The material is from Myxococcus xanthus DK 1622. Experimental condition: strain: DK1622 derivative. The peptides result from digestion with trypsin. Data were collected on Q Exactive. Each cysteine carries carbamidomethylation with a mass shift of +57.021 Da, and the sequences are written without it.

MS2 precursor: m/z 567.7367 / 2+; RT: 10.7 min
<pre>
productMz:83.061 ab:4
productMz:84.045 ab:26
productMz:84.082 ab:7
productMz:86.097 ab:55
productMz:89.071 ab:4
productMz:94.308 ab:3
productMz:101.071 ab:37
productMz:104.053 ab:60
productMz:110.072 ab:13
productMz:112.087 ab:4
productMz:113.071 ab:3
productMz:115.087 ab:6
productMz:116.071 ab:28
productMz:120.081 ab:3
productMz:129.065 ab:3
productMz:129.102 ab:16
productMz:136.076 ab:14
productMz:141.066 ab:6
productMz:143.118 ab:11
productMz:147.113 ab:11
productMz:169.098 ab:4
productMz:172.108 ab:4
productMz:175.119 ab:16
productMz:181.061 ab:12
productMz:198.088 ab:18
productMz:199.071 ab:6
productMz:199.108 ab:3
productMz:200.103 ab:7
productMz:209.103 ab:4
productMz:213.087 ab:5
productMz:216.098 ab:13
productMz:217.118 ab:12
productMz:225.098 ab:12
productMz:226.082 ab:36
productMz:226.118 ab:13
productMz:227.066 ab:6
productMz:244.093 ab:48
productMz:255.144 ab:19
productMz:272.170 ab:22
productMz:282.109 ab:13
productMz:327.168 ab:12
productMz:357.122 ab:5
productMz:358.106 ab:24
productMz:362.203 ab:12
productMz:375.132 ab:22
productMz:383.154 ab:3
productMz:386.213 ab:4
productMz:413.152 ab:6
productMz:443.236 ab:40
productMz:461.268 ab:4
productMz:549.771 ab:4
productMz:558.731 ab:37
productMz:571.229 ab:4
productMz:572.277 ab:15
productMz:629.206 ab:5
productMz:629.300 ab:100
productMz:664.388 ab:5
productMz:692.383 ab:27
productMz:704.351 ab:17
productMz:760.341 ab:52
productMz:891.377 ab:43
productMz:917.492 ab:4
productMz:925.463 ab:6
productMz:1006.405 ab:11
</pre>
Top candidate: QDMMGEGNPR
ID confidence: 99%
Precursor mass error: -0.5 ppm; Measured neutral mass: 1133.459 Da; Order not fixed by the main ion series: none
Matched peaks: 175.119: y1 | 272.170: y2 | 386.213: y3 | 443.236: y4 | 572.277: y5 | 629.300: y6 | 760.341: y7 | 891.377: y8 | 1006.405: y9 | 244.093: b2 | 375.132: b3 | 255.144: y2-NH3 | 226.082: b2-H2O | 227.066: b2-NH3 | 357.122: b3-H2O | 358.106: b3-NH3 | 101.071: a1 | 216.098: a2 | 558.731: precursor-H2O++ | 84.045: imm E-H2O | 104.053: imm M | 112.087: imm R-NH3